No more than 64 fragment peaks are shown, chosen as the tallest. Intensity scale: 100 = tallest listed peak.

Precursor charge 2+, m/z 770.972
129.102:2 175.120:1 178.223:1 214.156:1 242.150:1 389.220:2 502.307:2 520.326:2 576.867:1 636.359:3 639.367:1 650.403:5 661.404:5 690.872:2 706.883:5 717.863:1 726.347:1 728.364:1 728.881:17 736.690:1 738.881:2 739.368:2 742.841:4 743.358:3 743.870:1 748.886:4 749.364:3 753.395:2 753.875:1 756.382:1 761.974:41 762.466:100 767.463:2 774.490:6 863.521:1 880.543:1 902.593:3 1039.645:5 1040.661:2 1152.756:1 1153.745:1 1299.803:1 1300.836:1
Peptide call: QIFIHKLPLYLR 0.99
Modified residues: none | Formula: C76H121N19O15 | Theoretical neutral mass: 1539.9290 Da | Intensity explained: 74% | Bonds covered: 7 of 11
Peak identities: {"175.120": "y1", "214.156": "a2", "242.150": "b2", "389.220": "b3", "502.307": "b4", "520.326": "y8++", "576.867": "y9++", "639.367": "b5", "650.403": "y10++", "661.404": "y5", "761.974": "prec-H2O++", "762.466": "prec-NH3++", "767.463": "b6", "774.490": "y6", "863.521": "b7-NH3", "880.543": "b7", "902.593": "y7", "1039.645": "y8", "1299.803": "y10"}

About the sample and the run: Sample details: run type: standard. Fragmentation was carried out by HCD. No biological sample was used; the peptides were synthesised.